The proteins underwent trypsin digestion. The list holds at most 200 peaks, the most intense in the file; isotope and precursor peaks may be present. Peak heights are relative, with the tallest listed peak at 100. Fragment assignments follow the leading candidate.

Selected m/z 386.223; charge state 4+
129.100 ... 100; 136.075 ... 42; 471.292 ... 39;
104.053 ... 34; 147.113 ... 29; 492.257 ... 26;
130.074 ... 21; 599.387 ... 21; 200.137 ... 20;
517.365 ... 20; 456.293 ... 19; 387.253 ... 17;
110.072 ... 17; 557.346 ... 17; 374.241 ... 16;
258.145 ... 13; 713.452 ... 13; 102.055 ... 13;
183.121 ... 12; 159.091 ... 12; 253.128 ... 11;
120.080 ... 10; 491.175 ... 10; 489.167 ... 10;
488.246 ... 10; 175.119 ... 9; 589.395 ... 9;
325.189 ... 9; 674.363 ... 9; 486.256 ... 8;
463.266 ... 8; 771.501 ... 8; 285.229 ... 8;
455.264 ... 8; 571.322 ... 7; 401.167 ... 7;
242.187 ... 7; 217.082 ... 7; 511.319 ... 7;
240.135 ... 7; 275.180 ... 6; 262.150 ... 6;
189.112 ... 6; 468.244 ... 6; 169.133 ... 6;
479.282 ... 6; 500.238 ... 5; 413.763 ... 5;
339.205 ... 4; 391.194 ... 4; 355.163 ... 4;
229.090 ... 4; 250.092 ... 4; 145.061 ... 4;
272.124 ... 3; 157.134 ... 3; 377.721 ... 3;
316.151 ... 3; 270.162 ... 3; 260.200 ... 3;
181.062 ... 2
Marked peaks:
  147.11 y1 +K
  374.24 y3 +VQ
  471.29 y4 +P
  599.39 y5 +K
  413.76 y7++ +NI
  479.28 y8++ +M
  242.19 b2 +LK
  486.26 b4 +DE
  258.15 y2-NH3
  339.21 b3-H2O
  468.24 b4-H2O
  325.19 int. PVQ
  102.06 imm. E
  104.05 imm. M
Proposed peptide: LKDEVMNIKPVQK
Match probability: 99%
Mods: none; Elemental formula: C68H120N18O20S; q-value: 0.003; Measured neutral mass: 1540.863 Da; Order taken from the database: L1-K2, D3-E4, N7-I8, V11-Q12